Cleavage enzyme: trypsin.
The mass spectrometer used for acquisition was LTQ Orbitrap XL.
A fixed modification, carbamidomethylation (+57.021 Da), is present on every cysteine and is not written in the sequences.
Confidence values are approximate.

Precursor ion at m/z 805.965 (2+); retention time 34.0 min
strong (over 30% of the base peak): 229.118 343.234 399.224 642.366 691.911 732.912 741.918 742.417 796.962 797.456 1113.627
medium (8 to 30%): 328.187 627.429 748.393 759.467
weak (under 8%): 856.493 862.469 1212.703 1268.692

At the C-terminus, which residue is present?
Residue: lysine (K).

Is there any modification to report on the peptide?
None to report.

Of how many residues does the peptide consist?
Residues: 14.

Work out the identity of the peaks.
229.118 b2
328.187 b3
343.234 y3
399.224 b4
627.429 y5
691.911 y12++
732.912 b13++
796.962 precursor-H2O++
797.456 precursor-NH3++
856.493 y7
1113.627 y9
1212.703 y10
1268.692 b11

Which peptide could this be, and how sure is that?
  VEVAVEKNDRKPVK: high

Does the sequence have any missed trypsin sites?
2 left uncut: after K7 and R10.